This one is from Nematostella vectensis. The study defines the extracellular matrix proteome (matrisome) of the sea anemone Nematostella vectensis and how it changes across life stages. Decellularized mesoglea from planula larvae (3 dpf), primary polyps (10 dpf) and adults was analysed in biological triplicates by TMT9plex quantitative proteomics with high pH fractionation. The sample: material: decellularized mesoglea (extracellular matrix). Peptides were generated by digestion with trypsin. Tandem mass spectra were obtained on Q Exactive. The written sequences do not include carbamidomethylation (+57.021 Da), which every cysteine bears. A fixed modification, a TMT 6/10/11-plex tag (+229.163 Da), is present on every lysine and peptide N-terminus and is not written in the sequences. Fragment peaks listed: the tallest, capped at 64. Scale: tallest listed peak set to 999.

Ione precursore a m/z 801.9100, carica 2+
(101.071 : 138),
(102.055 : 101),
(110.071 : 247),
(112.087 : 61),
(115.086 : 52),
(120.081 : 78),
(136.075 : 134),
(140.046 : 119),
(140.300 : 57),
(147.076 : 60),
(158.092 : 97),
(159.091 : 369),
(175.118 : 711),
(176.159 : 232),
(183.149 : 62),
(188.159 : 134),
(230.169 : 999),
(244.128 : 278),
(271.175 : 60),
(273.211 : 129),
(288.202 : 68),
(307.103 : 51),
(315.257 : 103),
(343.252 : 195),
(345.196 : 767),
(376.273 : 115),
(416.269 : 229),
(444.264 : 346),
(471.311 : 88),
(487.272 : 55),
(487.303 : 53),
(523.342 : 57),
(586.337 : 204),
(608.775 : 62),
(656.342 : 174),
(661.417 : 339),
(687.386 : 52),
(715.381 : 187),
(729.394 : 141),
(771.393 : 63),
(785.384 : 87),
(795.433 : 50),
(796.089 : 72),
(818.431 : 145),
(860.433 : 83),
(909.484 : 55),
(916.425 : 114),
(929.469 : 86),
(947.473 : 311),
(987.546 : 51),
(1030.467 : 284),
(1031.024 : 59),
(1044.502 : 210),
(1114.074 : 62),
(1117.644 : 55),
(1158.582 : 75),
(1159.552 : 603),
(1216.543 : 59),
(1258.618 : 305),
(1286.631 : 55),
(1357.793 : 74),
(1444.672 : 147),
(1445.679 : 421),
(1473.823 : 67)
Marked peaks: 102.055 is imm(E), 112.087 is imm(R-NH3), 158.092 is y(1)-NH3, 159.091 is imm(W), 175.118 is y(1), 230.169 is intact tag, 271.175 is y(2)-NH3, 288.202 is y(2), 345.196 is b(1), 416.269 is a(2), 444.264 is b(2), 656.342 is b(4), 687.386 is y(5), 785.384 is b(5), 818.431 is y(6), 916.425 is b(6), 929.469 is y(7)-H2O, 947.473 is y(7), 1030.467 is b(7), 1159.552 is y(9), 1216.543 is b(8), 1258.618 is y(10)
Shortlist:
#1 DVPDEMNWVIR (near certain)
Elemental formula: C68[13C]4H112N17[15N]O21S | Monoisotopic mass: 1601.8075 Da | Precursor error: -1.3 ppm | Intensity explained: 55% | Bond coverage: 9 of 10 | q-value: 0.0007 | Neutral mass: 1601.805 Da | Stretches of unproven order: P3-D4